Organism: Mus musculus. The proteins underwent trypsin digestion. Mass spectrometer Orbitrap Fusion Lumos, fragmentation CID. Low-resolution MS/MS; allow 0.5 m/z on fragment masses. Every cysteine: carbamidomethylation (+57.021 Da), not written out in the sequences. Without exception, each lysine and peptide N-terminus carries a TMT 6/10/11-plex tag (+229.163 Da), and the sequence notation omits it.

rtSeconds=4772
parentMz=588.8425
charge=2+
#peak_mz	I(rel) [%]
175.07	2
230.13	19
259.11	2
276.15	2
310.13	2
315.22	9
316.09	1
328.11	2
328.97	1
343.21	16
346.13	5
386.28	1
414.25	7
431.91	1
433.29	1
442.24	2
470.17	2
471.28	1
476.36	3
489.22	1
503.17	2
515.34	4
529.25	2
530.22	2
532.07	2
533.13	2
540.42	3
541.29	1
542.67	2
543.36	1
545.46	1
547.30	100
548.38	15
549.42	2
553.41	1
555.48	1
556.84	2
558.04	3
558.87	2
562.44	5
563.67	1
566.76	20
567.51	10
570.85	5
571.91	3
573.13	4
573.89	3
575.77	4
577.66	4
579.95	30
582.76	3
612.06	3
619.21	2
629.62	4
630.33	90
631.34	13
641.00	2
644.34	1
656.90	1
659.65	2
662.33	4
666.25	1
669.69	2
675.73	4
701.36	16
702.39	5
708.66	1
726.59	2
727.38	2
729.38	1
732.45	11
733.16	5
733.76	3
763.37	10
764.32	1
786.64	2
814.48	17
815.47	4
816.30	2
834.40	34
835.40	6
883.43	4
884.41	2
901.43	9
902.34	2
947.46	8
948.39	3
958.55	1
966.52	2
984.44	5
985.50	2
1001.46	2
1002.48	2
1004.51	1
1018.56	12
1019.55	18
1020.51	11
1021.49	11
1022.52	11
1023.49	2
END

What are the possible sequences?
1. IATDALSTR (firm)

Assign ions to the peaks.
y1 = 175.07 | y4 = 476.36 | y5 = 547.30 | y6 = 662.33 | y7 = 763.37 | y8 = 834.40 | b1 = 343.21 | b2 = 414.25 | b3 = 515.34 | b4 = 630.33 | b5 = 701.36 | b6 = 814.48 | b7 = 901.43 | b8 = 1002.48 | y3-17 = 346.13 | b7-18 = 883.43 | b8-18 = 984.44 | a1 = 315.22 | precursor-18^2 = 579.95 | y5 13C = 548.38 | b4 13C = 631.34 | b5 13C = 702.39 | y7 13C = 764.32 | b6 13C = 815.47 | y8 13C = 835.40 | b7-18 13C = 884.41 | b7 13C = 902.34 | b8-18 13C = 985.50

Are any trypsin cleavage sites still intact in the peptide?
No.

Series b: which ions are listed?
b1, b2, b3, b4, b5, b6, b7 and b8.